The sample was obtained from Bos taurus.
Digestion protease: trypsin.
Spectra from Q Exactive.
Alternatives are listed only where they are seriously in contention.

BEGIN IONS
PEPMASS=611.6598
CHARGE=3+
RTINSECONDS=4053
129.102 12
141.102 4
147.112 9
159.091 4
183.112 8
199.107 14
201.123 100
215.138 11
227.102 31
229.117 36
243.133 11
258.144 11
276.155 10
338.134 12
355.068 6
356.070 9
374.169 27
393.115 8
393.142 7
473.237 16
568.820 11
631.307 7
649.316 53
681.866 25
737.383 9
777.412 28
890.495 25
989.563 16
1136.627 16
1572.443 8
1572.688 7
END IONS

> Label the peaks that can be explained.
  147.112 y1
  276.155 y2
  649.316 y5
  777.412 y6
  890.495 y7
  989.563 y8
  1136.627 y9
  568.820 y9²⁺
  681.866 y11²⁺
  229.117 b2
  129.102 y1-H2O
  258.144 y2-H2O
  631.307 y5-H2O
  737.383 y12-H2O²⁺
  201.123 a2
  199.107 int EP-CO
  215.138 int LE-CO
  227.102 int EP
  243.133 int LE
  374.169 int PEF
  473.237 int PEFV

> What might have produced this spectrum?
1) DLLEPEFVIKPFEEK | 99%